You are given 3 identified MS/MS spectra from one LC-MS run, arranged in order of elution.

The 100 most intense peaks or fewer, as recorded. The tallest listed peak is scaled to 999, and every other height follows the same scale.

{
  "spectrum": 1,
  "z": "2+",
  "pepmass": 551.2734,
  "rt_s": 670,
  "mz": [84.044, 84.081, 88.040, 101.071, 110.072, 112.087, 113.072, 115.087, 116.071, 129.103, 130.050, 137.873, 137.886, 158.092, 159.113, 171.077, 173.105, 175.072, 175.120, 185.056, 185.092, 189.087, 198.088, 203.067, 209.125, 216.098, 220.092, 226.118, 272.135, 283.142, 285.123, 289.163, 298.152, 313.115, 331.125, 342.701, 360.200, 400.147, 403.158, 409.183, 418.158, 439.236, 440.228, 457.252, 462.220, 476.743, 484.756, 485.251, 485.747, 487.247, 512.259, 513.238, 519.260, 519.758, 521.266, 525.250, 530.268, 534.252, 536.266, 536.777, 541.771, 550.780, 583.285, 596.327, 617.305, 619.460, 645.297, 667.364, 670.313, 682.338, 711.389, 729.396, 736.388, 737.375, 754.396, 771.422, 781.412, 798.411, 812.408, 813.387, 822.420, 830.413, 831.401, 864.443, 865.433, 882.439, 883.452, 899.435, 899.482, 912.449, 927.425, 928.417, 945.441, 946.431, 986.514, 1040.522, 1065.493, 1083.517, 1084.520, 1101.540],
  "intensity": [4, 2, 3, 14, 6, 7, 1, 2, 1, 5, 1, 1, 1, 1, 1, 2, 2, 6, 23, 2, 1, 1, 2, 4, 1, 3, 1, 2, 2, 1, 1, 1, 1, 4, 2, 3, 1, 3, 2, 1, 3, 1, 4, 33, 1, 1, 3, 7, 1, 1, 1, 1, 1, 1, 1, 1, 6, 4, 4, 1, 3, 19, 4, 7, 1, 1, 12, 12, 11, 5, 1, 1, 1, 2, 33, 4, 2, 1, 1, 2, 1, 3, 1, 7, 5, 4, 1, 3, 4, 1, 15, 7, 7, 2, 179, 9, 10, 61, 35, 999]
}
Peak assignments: parent at 1101.540, y9 at 986.514, y7-NH3 at 754.396, y4 at 457.252, y1 at 175.120, b9 at 927.425, Imm-Q at 101.071, y6-NH3 at 667.364, b6 at 645.297, y5-NH3 at 596.327, Imm-R-NH3 at 112.087, y9-NH3++ at 485.251, a2 at 175.072, b3-H2O at 313.115, y8 at 899.482, Imm-Q-NH3 at 84.044, y7 at 771.422, b2 at 203.067, y4-NH3 at 440.228, a9 at 899.435, b4 at 418.158, y9-H2O++ at 484.756, y6++ at 342.701, b4-H2O at 400.147, a1 at 88.040, y2-NH3 at 272.135, b2-H2O at 185.056, b3 at 331.125, b8 at 813.387, y1-NH3 at 158.092, y3 at 360.200, y2 at 289.163, internal PAN at 283.142, a6 at 617.305
Sequences that fit:
1. DSQSARPANR	90%

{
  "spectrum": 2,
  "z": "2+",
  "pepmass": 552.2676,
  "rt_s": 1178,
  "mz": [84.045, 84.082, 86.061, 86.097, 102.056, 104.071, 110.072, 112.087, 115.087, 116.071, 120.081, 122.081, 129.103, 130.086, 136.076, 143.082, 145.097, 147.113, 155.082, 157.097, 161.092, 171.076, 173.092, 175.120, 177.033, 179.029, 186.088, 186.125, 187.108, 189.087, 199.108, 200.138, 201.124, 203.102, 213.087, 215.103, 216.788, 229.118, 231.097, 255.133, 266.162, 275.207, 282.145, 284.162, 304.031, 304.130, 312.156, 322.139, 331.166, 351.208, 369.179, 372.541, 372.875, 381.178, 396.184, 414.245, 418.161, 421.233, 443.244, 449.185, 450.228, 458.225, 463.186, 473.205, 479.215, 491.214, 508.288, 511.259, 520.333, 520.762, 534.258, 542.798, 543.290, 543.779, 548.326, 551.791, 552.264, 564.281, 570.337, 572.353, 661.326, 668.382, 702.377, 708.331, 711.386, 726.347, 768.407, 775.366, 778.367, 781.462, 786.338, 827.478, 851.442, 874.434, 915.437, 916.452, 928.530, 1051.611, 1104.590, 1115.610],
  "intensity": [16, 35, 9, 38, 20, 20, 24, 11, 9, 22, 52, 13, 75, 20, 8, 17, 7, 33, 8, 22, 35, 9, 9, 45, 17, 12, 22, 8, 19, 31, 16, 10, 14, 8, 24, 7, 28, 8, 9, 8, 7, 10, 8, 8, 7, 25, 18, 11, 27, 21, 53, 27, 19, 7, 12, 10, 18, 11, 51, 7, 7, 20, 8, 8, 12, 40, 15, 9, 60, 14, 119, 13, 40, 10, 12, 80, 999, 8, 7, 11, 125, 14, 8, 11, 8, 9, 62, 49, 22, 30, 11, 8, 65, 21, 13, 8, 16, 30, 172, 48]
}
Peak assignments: parent++ at 552.264, y1-H2O at 129.103, y8-CH4SO at 851.442, y7 at 768.407, a2 at 161.092, Imm-K-NH3 at 84.082, y1 at 147.113, b2 at 189.087, y8++ at 458.225, y1-NH3 at 130.086, y8 at 915.437, y5 at 548.326, b9++ at 479.215, y2 at 275.207, b2-H2O at 171.076, Imm-Y at 136.076, y6 at 711.386
Sequences that fit:
1. STM(ox)GYMAAKK	90%

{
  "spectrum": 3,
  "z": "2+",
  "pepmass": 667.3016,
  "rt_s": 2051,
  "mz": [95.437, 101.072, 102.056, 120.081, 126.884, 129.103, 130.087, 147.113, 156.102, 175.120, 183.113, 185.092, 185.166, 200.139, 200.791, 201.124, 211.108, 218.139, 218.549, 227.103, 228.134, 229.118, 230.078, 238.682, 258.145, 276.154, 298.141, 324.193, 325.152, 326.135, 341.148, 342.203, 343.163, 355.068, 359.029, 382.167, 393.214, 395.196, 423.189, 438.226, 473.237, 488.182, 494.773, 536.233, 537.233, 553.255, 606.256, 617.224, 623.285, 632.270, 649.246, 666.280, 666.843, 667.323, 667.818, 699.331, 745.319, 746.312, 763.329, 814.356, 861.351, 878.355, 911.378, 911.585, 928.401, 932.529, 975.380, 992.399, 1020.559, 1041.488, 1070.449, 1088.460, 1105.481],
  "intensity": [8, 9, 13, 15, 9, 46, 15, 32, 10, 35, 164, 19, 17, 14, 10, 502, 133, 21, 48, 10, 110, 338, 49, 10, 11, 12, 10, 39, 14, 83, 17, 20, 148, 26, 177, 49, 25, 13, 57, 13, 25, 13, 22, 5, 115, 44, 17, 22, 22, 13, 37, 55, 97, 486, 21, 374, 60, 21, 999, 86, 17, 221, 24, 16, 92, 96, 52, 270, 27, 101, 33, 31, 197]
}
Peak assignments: y6 at 763.329, a2 at 201.124, y6-CH4SO at 699.331, b2 at 229.118, y8 at 992.399, y7 at 878.355, y9 at 1105.481, internal LND at 343.163, b2-H2O at 211.108, y4 at 537.233, internal LN at 228.134, y9-CH4SO at 1041.488, y8-CH4SO at 928.401, y7-CH4SO at 814.356, y6-H2O at 745.319, y3 at 423.189, y8-NH3 at 975.380, internal ND at 230.078, y6++ at 382.167, y1-H2O at 129.103, b3-H2O at 324.193, y5-NH3 at 649.246, y1 at 147.113, y9-NH3 at 1088.460, y4-CH4SO at 473.237, internal PENM(ox)E at 617.224, b3 at 342.203, internal PEN at 341.148, y1-NH3 at 130.087, internal LN-CO at 200.139, internal PENM(ox) at 488.182, a1 at 102.056, y2 at 276.154, y2-H2O at 258.145, internal PE at 227.103
Sequences that fit:
1. EVLNDPENM(ox)EK	99%

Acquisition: Species: Homo sapiens. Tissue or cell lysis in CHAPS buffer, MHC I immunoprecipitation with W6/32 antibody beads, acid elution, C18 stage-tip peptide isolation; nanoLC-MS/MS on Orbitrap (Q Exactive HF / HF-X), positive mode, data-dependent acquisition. Experimental condition: extract: MHC class I immunoprecipitated peptides. No enzymatic digestion preceded the measurement of these peptides.